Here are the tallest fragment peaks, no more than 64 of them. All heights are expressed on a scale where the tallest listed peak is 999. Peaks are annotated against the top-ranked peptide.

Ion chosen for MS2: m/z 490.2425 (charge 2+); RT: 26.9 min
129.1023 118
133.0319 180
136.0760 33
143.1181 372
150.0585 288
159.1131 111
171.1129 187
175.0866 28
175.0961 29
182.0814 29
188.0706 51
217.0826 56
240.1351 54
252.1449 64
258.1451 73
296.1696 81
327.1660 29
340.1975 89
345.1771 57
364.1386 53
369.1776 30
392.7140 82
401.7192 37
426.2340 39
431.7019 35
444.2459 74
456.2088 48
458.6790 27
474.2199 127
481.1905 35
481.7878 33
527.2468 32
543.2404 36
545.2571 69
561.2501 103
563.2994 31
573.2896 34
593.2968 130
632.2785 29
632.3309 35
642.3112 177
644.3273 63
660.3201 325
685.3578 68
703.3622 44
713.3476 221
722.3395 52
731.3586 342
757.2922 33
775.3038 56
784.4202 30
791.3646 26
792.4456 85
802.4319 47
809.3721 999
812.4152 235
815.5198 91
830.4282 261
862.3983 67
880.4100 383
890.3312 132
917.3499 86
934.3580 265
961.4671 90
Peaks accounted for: 143.12 a2 | 150.06 y1 | 171.11 b2 | 217.08 int SE | 240.14 b3-H2O | 258.15 b3 | 327.17 int SEK-H2O | 345.18 int SEK | 369.18 b4-H2O | 431.70 y8-H2O++ | 444.25 int KESV | 474.22 int SEKE | 593.30 y5 | 644.33 b6 | 703.36 a7 | 713.35 b7-H2O | 722.34 y6 | 731.36 b7 | 791.36 y7-H2O | 802.43 a8 | 809.37 y7 | 812.42 b8-H2O | 830.43 b8 | 862.40 y8-H2O | 880.41 y8
Putative IDs:
1. VASEKESVM, probability 99%
Formula: C40H70N10O16S | Error: +1.3 ppm | Share of listed intensity explained: 59% | Cleavages seen: 7 of 8 | From protein: Neutral amino acid transporter B(0) (SLC1A5, Q15758) | Protein positions: 533-541 | Organism: Homo sapiens | Neutral mass: 978.470 Da

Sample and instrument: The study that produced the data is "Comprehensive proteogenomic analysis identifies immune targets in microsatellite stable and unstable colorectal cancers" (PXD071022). This one is from Homo sapiens. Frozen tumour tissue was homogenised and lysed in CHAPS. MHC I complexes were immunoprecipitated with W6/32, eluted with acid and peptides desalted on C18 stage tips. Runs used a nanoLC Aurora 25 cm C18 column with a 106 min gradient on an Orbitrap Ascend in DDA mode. Experimental condition: material: primary tumor tissue (large intestine); clinical group: colorectal adenocarcinoma; extract: HLA class I peptides (W6/32 immunoprecipitation). Keep in mind that nobody digested this sample with a protease before measuring it. The mass spectrometer was Orbitrap Ascend.